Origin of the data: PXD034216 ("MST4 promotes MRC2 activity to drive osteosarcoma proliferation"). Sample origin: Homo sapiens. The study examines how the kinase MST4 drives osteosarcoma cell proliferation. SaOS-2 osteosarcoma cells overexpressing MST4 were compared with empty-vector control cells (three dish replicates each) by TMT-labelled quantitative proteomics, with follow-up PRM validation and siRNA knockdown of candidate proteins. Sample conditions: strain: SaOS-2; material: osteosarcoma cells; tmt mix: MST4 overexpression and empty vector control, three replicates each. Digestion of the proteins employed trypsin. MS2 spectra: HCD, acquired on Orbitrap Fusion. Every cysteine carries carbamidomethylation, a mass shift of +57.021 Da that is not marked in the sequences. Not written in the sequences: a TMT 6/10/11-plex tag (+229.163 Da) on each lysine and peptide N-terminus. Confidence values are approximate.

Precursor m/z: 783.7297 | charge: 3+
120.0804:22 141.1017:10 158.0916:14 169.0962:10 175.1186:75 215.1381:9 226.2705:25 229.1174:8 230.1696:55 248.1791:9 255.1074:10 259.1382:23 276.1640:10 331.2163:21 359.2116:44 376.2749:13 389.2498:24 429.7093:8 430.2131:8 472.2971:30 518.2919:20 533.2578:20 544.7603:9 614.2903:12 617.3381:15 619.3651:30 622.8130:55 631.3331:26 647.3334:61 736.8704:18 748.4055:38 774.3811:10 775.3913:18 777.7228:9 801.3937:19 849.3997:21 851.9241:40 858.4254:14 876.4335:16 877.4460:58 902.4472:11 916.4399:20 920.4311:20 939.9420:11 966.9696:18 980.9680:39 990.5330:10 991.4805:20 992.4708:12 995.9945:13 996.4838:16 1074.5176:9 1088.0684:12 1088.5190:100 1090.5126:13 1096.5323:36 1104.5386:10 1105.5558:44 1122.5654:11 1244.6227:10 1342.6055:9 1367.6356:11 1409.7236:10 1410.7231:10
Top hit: ELFEELDRPAASDEELTR [confident]
Theoretical neutral mass: 2348.1699 Da | Precursor error: -1.1 ppm | Explained intensity: 72% | Protein: Probable ATP-dependent RNA helicase DHX37 (DHX37, Q8IY37)
Peak labels:
m/z 1088.52: y10+
m/z 175.12: y1+
m/z 647.33: y5+
m/z 877.45: b5+
m/z 230.17: intact tag
m/z 622.81: y11++
m/z 359.21: b1+
m/z 1105.56: b7+
m/z 851.92: b13++
m/z 980.97: b15++
m/z 748.41: b4+
m/z 472.30: b2+
m/z 619.37: b3+
m/z 631.33: b8++
m/z 389.25: y3+
m/z 259.14: y2-NH3+
m/z 120.08: F immonium
m/z 849.40: y7+
m/z 331.22: a1+
m/z 916.44: b14++
m/z 920.43: y8+
m/z 518.29: y4+
m/z 801.39: y14++
m/z 736.87: y13++
m/z 158.09: y1-NH3+
m/z 995.99: y17++
m/z 169.10: internal PA
m/z 990.53: b6+
m/z 1244.62: y11+
m/z 141.10: internal PA-CO
m/z 276.16: y2+
m/z 544.76: y10++
m/z 215.14: internal LT
m/z 1342.61: y12-NH3+
m/z 777.72: prec-H2O+++
m/z 229.12: internal LD